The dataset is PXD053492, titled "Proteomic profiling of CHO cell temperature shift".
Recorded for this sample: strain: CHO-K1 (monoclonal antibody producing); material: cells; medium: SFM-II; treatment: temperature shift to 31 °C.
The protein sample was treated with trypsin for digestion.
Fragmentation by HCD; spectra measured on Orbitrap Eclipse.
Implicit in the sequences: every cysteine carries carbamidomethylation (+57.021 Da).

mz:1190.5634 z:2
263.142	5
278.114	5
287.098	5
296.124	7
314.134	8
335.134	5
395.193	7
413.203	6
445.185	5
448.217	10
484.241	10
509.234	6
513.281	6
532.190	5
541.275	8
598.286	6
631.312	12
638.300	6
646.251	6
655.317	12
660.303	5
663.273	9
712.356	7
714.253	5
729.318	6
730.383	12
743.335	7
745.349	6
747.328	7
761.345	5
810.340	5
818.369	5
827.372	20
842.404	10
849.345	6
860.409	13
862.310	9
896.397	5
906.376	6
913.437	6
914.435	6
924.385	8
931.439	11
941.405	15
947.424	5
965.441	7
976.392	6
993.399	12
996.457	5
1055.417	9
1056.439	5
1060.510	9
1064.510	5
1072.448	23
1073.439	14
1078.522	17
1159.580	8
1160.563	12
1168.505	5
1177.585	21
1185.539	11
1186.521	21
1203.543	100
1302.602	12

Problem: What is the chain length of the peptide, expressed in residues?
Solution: 22 residues in total.

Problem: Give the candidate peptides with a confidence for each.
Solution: IGYNPDTVAFVPISGWNGDNML
Confidence: 99%
Runners-up: none in contention

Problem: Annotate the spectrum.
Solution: y2 at 263.142, internal YN at 278.114, internal NGD at 287.098, internal PDT-H2O at 296.124, internal PDT at 314.134, internal GYN at 335.134, internal PDTV at 413.203, internal SGWN at 445.185, b4 at 448.217, internal PDTVA at 484.241, internal PISGW at 541.275, y6-NH3 at 646.251, internal PISGWN at 655.317, b6 at 660.303, y6 at 663.273, b7-H2O at 743.335, b7 at 761.345, b8-H2O at 842.404, y7 at 849.345, b8 at 860.409, y8 at 906.376, b9-H2O at 913.437, b9-NH3 at 914.435, b9 at 931.439, y9-NH3 at 976.392, y9 at 993.399, b10-H2O at 1060.510, b10 at 1078.522, b11-H2O at 1159.580, b11-NH3 at 1160.563, b11 at 1177.585, y11-H2O at 1185.539, y11-NH3 at 1186.521, y11 at 1203.543, y12 at 1302.602